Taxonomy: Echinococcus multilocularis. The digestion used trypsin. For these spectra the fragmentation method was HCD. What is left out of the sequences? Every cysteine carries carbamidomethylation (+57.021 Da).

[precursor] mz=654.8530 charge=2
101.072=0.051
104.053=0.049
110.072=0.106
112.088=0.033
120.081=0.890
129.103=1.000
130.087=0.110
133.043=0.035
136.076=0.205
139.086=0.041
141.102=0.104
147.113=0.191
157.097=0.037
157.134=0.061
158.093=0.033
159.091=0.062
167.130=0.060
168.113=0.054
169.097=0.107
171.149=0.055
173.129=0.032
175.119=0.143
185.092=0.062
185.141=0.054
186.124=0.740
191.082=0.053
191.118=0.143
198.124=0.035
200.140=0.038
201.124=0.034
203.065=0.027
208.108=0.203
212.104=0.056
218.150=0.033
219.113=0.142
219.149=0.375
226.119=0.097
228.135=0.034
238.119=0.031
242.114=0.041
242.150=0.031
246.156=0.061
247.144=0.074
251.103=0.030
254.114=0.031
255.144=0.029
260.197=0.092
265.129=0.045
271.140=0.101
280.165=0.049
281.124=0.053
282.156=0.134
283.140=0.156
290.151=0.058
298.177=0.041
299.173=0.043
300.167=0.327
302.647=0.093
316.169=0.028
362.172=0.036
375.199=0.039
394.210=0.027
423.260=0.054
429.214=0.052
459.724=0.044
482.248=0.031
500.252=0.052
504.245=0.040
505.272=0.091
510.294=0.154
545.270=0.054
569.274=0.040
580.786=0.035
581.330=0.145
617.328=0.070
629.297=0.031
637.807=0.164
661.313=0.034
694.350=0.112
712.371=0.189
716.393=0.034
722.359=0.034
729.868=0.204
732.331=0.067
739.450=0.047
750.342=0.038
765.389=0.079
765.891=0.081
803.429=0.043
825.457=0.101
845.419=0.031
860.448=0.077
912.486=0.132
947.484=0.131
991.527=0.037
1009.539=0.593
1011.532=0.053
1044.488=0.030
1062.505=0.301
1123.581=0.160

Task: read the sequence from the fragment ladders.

Precursor at m/z 654.8530 and 2+, hence neutral mass 1307.691 Da.

Starting from water plus a proton (19.018), the y series reads from the C-terminus:
y1 147.113: +128.095 = K
y2 260.197: +113.084 = L/I
y3 423.260: +163.063 = Y
y4 510.294: +87.034 = S
y5 581.330: +71.036 = A
y6 712.371: +131.041 = M
y7 825.457: +113.086 = L/I
y8 912.486: +87.029 = S
y9 1009.539: +97.053 = P
y10 1123.581: +114.042 = N
Going from the last y ion to the whole peptide (MH+): 185.12 = perhaps G + K (order unknown)

The b series is read from the N-terminus and starts from a proton (1.007):
b2 186.124: +185.117 = perhaps G + K (order unknown)
b3 300.167: +114.043 = N

Putting the steps together: <gap 185.117>NPSLMASYLK. This is not a full sequence. I and L are not distinguished.

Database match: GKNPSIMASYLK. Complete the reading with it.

185.117 Da is GK, whose residues add up to 185.116.
The peptide's calculated mass is 1307.691 Da.

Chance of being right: 99%
Fragment ions: 147.113 (y1) | 260.197 (y2) | 423.260 (y3) | 510.294 (y4) | 581.330 (y5) | 712.371 (y6) | 825.457 (y7) | 912.486 (y8) | 1009.539 (y9) | 505.272 (y9++) | 1123.581 (y10) | 186.124 (b2) | 300.167 (b3) | 299.173 (b6++) | 129.103 (y1-H2O) | 130.087 (y1-NH3) | 991.527 (y9-H2O) | 168.113 (b2-H2O) | 169.097 (b2-NH3) | 282.156 (b3-H2O) | 283.140 (b3-NH3) | 280.165 (PSI-H2O internal) | 298.177 (PSI internal) | 316.169 (IMA internal) | 429.214 (PSIM internal) | 500.252 (PSIMA internal) | 104.053 (imm M) | 136.076 (imm Y)